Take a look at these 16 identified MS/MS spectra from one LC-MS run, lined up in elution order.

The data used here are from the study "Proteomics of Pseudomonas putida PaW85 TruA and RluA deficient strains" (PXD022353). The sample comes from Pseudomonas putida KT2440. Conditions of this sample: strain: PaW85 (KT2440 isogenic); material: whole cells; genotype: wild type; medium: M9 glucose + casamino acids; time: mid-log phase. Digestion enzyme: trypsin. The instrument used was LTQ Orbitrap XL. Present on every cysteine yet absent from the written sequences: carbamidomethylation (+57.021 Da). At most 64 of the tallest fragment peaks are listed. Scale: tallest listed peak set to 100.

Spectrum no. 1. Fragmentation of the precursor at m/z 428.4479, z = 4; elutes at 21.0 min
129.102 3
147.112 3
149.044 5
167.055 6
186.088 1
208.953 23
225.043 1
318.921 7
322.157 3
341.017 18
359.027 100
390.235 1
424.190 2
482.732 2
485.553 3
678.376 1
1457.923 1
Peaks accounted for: 147.112 (y1 +K) | 390.235 (y4 +GSV) | 482.732 (y9^2) | 322.157 (y9^3) | 485.553 (y13^3) | 186.088 (b2 +AN) | 129.102 (y1-H2O) | 424.190 (precursor-NH3^4)
Sequence: ANAHDTHHEGNHGSVK
Posterior probability: 0.90
Calculated monoisotopic mass: 1709.7618 Da | Protein's organism: Pseudomonas putida | Measured neutral mass: 1709.762 Da

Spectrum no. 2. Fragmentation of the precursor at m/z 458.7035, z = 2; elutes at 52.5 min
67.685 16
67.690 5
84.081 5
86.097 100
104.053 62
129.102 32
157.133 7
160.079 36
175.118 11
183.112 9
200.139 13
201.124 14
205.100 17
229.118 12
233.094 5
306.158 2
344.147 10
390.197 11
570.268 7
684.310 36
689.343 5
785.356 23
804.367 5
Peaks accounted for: 175.118 (y1 +R) | 306.158 (y2 +M) | 570.268 (y4 +TY) | 684.310 (y5 +N) | 785.356 (y6 +T) | 233.094 (b2 +MT) | 205.100 (a2) | 104.053 (Imm-M)
Sequence: MTNTYMR
Posterior probability: 0.99
Calculated monoisotopic mass: 915.3943 Da | Protein's organism: Pseudomonas putida | Measured neutral mass: 915.392 Da

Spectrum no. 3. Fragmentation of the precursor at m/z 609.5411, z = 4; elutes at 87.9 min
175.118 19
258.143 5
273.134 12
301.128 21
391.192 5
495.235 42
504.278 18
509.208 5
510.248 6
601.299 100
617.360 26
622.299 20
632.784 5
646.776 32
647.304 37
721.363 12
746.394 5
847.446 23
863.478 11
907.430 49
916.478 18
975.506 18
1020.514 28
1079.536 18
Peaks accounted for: 175.118 (y1 +R) | 391.192 (y3 +TD) | 504.278 (y4 +L) | 617.360 (y5 +L) | 746.394 (y6 +E) | 847.446 (y7 +T) | 975.506 (y8 +Q) | 646.776 (b12^2)
Sequence: SNHSYFAPHGGHPAQTELLTDR
Posterior probability: 0.90
Calculated monoisotopic mass: 2434.1414 Da | Protein's organism: Pseudomonas putida | Measured neutral mass: 2434.135 Da

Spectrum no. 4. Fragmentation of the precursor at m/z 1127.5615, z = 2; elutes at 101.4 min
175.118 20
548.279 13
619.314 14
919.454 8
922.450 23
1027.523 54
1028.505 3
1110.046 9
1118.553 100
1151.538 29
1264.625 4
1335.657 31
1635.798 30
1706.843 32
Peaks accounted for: 175.118 (y1 +R) | 1151.538 (y10) | 1264.625 (y11 +I) | 1335.657 (y12 +A) | 1635.798 (y15 +SNV) | 1706.843 (y16 +A) | 922.450 (y17^2 +H) | 1027.523 (y19^2 +PL) | 548.279 (b5) | 619.314 (b6 +A) | 919.454 (b9 +SNV) | 1118.553 (precursor-H2O^2)
Sequence: EAPLHASNVAIFNGETNKADR
Posterior probability: 0.90
Calculated monoisotopic mass: 2253.1138 Da | Protein's organism: Pseudomonas putida | Measured neutral mass: 2253.108 Da

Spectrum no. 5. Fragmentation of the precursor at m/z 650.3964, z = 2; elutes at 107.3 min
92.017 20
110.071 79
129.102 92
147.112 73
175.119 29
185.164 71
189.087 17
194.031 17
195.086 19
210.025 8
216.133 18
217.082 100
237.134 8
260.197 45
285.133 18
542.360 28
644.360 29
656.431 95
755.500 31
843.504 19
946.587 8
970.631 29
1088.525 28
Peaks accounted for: 147.112 (y1 +K) | 260.197 (y2 +L) | 656.431 (y6) | 755.500 (y7 +V) | 970.631 (y9 +SK) | 542.360 (y10^2 +L) | 217.082 (b2 +SE) | 644.360 (b6) | 129.102 (y1-H2O) | 189.087 (a2) | 216.133 (int. SK)
Sequence: SELSKVPVTVLK
Posterior probability: 0.99
Calculated monoisotopic mass: 1298.7810 Da | Protein's organism: Pseudomonas putida | Measured neutral mass: 1298.778 Da

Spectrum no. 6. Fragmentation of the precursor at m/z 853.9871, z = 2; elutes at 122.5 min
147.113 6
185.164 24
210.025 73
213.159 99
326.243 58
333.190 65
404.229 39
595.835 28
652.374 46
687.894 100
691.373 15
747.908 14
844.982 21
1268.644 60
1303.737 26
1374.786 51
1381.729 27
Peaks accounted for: 147.113 (y1 +K) | 333.190 (y2 +W) | 404.229 (y3 +A) | 1268.644 (y12) | 1381.729 (y13 +I) | 691.373 (y13^2) | 747.908 (y14^2 +I) | 213.159 (b2 +VL) | 326.243 (b3 +I) | 595.835 (b12^2) | 1303.737 (b13 +L) | 652.374 (b13^2) | 1374.786 (b14 +A) | 687.894 (b14^2) | 185.164 (a2) | 844.982 (precursor-H2O^2)
Sequence: VLIIGSGGREHALAWK
Posterior probability: 0.90
Calculated monoisotopic mass: 1705.9628 Da | Protein's organism: Pseudomonas putida | Measured neutral mass: 1705.960 Da

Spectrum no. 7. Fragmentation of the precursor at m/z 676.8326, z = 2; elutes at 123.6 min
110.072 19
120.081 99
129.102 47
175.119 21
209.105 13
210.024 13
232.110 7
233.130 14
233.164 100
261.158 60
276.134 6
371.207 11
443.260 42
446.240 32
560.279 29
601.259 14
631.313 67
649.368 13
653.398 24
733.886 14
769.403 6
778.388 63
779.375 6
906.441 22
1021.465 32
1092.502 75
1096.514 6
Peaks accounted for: 175.119 (y1 +R) | 560.279 (y5) | 631.313 (y6 +A) | 778.388 (y7 +F) | 906.441 (y8 +Q) | 1021.465 (y9 +D) | 1092.502 (y10 +A) | 261.158 (b2 +IF) | 371.207 (y3-NH3) | 233.164 (a2) | 276.134 (int. QF) | 120.081 (Imm-F)
Sequence: IFADQFAGDNVR
Posterior probability: 0.99
Calculated monoisotopic mass: 1351.6521 Da | Protein's organism: Pseudomonas putida | Measured neutral mass: 1351.651 Da

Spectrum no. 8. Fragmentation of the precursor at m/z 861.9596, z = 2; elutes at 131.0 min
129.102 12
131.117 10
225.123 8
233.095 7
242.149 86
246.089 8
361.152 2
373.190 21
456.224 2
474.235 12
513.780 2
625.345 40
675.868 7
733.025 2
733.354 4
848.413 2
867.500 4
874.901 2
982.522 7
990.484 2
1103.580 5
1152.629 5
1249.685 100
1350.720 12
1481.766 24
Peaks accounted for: 867.500 (y8) | 982.522 (y9 +D) | 1152.629 (y11 +GL) | 1249.685 (y12 +P) | 625.345 (y12^2) | 1350.720 (y13 +T) | 675.868 (y13^2) | 1481.766 (y14 +M) | 242.149 (b2 +IQ) | 373.190 (b3 +M) | 474.235 (b4 +T) | 129.102 (y1-H2O) | 225.123 (b2-NH3) | 456.224 (b4-H2O) | 233.095 (int. MT) | 361.152 (int. QMT)
Sequence: IQMTPGLDSQHLAALK
Posterior probability: 0.90
Calculated monoisotopic mass: 1721.9134 Da | Protein's organism: Pseudomonas putida | Measured neutral mass: 1721.905 Da

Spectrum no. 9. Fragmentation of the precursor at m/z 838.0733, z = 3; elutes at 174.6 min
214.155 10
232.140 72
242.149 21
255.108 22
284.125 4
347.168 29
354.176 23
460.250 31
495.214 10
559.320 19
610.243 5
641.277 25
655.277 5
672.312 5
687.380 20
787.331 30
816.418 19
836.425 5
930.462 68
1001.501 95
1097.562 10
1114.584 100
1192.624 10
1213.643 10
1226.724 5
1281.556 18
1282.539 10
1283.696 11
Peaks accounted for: 232.140 (y2 +GR) | 347.168 (y3 +D) | 460.250 (y4 +I) | 559.320 (y5 +V) | 687.380 (y6 +Q) | 816.418 (y7 +E) | 930.462 (y8 +N) | 1001.501 (y9 +A) | 1114.584 (y10 +L) | 1213.643 (y11 +V) | 672.312 (b6) | 787.331 (b7 +D) | 1097.562 (y10-NH3) | 255.108 (b3-H2O) | 354.176 (b4-H2O) | 655.277 (b6-NH3) | 1281.556 (b12-H2O) | 1282.539 (b12-NH3) | 284.125 (int. DPA)
Sequence: NGTVNWDPADQTVLANEQVIDGR
Posterior probability: 0.99
Calculated monoisotopic mass: 2511.1990 Da | Protein's organism: Pseudomonas putida | Measured neutral mass: 2511.198 Da

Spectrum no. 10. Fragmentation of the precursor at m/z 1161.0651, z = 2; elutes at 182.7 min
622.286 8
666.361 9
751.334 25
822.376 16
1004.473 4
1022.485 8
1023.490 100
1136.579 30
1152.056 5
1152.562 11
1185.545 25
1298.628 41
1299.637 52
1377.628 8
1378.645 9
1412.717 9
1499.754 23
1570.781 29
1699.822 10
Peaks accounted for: 666.361 (y6) | 1023.490 (y9 +PME) | 1136.579 (y10 +L) | 1299.637 (y11 +Y) | 1412.717 (y12 +L) | 1499.754 (y13 +S) | 1570.781 (y14 +A) | 1699.822 (y15 +E) | 622.286 (b6) | 751.334 (b7 +E) | 822.376 (b8 +A) | 1022.485 (b10 +SL) | 1185.545 (b11 +Y) | 1298.628 (b12 +L) | 1004.473 (b10-H2O) | 1378.645 (b13-NH3) | 1152.056 (precursor-H2O^2) | 1152.562 (precursor-NH3^2)
Sequence: IAGQDHEASLYLPMEGLASYR
Posterior probability: 0.90
Calculated monoisotopic mass: 2320.1158 Da | Protein's organism: Pseudomonas putida | Measured neutral mass: 2320.116 Da

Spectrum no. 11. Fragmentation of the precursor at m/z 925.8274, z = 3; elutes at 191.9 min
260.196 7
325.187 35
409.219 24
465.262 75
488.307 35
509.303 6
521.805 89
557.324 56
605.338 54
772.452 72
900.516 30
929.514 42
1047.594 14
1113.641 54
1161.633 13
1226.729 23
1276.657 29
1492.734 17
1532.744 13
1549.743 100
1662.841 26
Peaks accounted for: 260.196 (y2 +IK) | 488.307 (y4 +DL) | 772.452 (y7 +GQV) | 900.516 (y8 +Q) | 1047.594 (y9 +F) | 1161.633 (y10 +N) | 1276.657 (y11 +D) | 1492.734 (y13 +SE) | 1549.743 (y14 +G) | 1662.841 (y15 +I) | 409.219 (b4) | 605.338 (b6 +PV) | 929.514 (b9 +PVQ) | 465.262 (b9^2) | 521.805 (b10^2 +L) | 1113.641 (b11 +A) | 557.324 (b11^2) | 1226.729 (b12 +I) | 1532.744 (y14-NH3) | 325.187 (int. PVQ)
Sequence: LGHTPVPVQLAIGSEDNFQGQVDLIK
Posterior probability: 0.99
Calculated monoisotopic mass: 2774.4603 Da | Protein's organism: Pseudomonas putida | Measured neutral mass: 2774.460 Da

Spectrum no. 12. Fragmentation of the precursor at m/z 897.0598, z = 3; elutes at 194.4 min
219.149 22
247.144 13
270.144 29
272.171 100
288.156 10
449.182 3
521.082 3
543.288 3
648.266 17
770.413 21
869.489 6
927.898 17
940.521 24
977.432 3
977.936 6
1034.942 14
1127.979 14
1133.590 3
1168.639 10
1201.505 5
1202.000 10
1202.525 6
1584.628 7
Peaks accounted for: 648.266 (y5) | 1584.628 (y13) | 927.898 (y16^2 +GNV) | 977.432 (y17^2 +V) | 1034.942 (y18^2 +D) | 1127.979 (y19^2 +W) | 1201.505 (y20^2 +F) | 288.156 (b3 +TSV) | 270.144 (b3-H2O) | 449.182 (int. FWD) | 977.936 (y17^2+i) | 1202.000 (y20^2+i)
Sequence: TSVFWDVGNVFDTNCGNKPDCEK
Posterior probability: 0.90
Calculated monoisotopic mass: 2688.1585 Da | Measured neutral mass: 2688.158 Da
Probable co-eluting peptide: FVESYDIAVNLGVDPR, 2+, precursor 897.46. Ions: 247.144 (b2) | 272.171 (y2) | 543.288 (y5) | 770.413 (y7) | 869.489 (y8) | 940.521 (y9) | 1168.639 (y11)

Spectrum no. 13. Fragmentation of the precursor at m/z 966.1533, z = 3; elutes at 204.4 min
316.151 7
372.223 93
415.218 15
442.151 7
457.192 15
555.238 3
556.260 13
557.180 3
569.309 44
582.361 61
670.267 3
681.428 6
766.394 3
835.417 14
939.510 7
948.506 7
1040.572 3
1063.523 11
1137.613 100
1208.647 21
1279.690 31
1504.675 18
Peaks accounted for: 372.223 (y4) | 582.361 (y6 +PI) | 681.428 (y7 +V) | 939.510 (y9 +EE) | 1040.572 (y10 +T) | 1137.613 (y11 +P) | 569.309 (y11^2) | 1208.647 (y12 +A) | 1279.690 (y13 +A) | 316.151 (b3 +LSD) | 415.218 (b4 +V) | 835.417 (b8) | 948.506 (b9 +I) | 1063.523 (b10 +D) | 1504.675 (b14) | 457.192 (int. PTEE) | 555.238 (int. PDDNI) | 556.260 (int. PTEEV)
Sequence: LSDVLSGYIDPDDNIAAPTEEVPIPGAK
Posterior probability: 0.99
Calculated monoisotopic mass: 2895.4389 Da | Protein's organism: Pseudomonas putida | Measured neutral mass: 2895.438 Da

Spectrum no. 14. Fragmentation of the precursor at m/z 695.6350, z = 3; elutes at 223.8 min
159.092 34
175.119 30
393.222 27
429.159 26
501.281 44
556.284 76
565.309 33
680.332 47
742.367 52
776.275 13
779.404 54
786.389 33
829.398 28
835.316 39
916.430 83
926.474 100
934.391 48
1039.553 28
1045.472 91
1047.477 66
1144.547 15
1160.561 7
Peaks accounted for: 175.119 (y1 +R) | 393.222 (y3 +FA) | 556.284 (y4 +Y) | 742.367 (y5 +W) | 829.398 (y6 +S) | 916.430 (y7 +S) | 1045.472 (y8 +E) | 1144.547 (y9 +V) | 429.159 (b4-H2O) | 776.275 (b7-H2O) | 159.092 (Imm-W)
Sequence: ETDTMDTFVESSWYFAR
Posterior probability: 0.99
Calculated monoisotopic mass: 2083.8833 Da | Protein's organism: Pseudomonas putida | Measured neutral mass: 2083.883 Da

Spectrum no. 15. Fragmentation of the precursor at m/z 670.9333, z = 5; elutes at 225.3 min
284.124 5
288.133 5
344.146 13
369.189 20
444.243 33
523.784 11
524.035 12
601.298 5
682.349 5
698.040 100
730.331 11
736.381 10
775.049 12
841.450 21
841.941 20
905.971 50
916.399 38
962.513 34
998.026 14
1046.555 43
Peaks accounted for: 444.243 (y4) | 682.349 (y6 +TH) | 841.450 (y14^2) | 905.971 (y15^2 +E) | 962.513 (y16^2 +I) | 998.026 (y17^2 +A) | 1046.555 (y18^2 +P) | 698.040 (y18^3) | 736.381 (y19^3 +D) | 288.133 (b2 +WT) | 601.298 (b5 +VVD) | 730.331 (b6 +E) | 916.399 (b8 +AD) | 369.189 (b3-H2O) | 284.124 (int. DPA) | 344.146 (int. VDE)
Sequence: WTVVDEADLDDPAIETWLDKIKDTHPEAK
Posterior probability: 0.90
Calculated monoisotopic mass: 3349.6354 Da | Protein's organism: Pseudomonas putida | Measured neutral mass: 3349.630 Da

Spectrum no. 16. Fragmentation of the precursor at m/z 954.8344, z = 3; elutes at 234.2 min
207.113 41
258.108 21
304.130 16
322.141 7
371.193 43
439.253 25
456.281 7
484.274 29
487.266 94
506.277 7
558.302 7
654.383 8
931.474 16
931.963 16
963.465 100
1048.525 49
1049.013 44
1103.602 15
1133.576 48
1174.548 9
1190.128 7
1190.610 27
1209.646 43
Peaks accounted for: 487.266 (y4) | 558.302 (y5 +A) | 1174.548 (y11) | 963.465 (y17^2) | 1048.525 (y19^2 +GI) | 1133.576 (y21^2 +GL) | 1190.128 (y22^2 +L) | 258.108 (b3 +AGE) | 371.193 (b4 +L) | 484.274 (b5 +L) | 654.383 (b7 +LG) | 456.281 (a5)
Sequence: AGELLLGLGIPLEQHFGPM(+15.99)SEVAPGWK
Posterior probability: 0.85
Competing matches: AGELLLGLGIPLEQHFGPMSEVSPGWK - 0.05
The fragments do not clearly separate these candidates.
Calculated monoisotopic mass: 2861.4786 Da | Protein's organism: Pseudomonas putida | Measured neutral mass: 2861.481 Da